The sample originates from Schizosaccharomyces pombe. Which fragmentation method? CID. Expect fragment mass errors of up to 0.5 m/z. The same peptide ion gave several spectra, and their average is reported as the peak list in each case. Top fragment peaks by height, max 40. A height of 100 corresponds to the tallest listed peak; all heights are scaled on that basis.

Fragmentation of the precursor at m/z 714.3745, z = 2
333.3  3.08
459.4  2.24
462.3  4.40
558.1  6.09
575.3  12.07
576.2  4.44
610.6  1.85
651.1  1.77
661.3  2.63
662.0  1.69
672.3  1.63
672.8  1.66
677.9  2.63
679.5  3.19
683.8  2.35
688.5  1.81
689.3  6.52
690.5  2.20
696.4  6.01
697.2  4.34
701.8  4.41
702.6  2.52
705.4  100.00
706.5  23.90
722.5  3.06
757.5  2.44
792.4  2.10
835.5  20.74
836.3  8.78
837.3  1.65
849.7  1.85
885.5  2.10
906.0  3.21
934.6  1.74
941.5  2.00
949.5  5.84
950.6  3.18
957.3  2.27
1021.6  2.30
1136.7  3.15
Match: QYDSVLFLESVK 99%
PTMs: none
From protein: Peroxisomal membrane protein PEX16 (pex16, O94516)
Residues: 126-137
Peak labels: y3 = 333.3, y4 = 462.3, b5-18 or y5 = 575.3, b6-17 = 689.3, precursor-18^2 = 705.4, y6 = 722.5, y7 = 835.5, b8-17 = 949.5, b8-17 13C = 950.6, y9 = 1021.6, y10 = 1136.7